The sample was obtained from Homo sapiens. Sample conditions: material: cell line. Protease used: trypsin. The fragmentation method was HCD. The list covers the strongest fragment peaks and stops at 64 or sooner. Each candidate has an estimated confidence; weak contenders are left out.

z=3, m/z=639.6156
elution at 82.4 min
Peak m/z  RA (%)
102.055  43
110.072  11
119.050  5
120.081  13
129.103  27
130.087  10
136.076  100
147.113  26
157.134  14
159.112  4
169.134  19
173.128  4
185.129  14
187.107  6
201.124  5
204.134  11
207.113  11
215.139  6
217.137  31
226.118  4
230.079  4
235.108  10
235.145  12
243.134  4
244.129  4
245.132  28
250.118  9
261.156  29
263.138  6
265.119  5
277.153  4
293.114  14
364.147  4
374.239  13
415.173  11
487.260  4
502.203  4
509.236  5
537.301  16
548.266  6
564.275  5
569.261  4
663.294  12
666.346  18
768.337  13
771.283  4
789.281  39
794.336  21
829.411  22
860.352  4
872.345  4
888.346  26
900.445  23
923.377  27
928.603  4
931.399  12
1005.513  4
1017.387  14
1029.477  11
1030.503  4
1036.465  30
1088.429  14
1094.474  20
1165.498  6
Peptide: NYHSGN[+0.9840]DVEAYEYLNK 0.98
Calculated monoisotopic mass: 1915.8224 Da
Precursor error: +1.3 ppm
Intensity explained: 59%
Backbone bonds with an ion: 11 of 15
Neutral mass: 1915.825 Da
Annotated peaks: y1+ at 147.113 | y2+ at 261.156 | y3+ at 374.239 | y4+ at 537.301 | y5+ at 666.346 | y6+ at 829.411 | y7+ at 900.445 | y8+ at 1029.477 | b3+ at 415.173 | b4+ at 502.203 | b7+ at 789.281 | b8+ at 888.346 | b9+ at 1017.387 | b10+ at 1088.429 | y1-H2O+ at 129.103 | y1-NH3+ at 130.087 | y2-NH3+ at 244.129 | a2+ at 250.118 | a8+ at 860.352 | internal AY-CO at 207.113 | internal AY at 235.108 | internal YE-CO at 265.119 | internal YL at 277.153 | internal YE at 293.114 | internal EAY at 364.147 | internal YEYL at 569.261 | imm E at 102.055 | imm H at 110.072 | imm Y at 136.076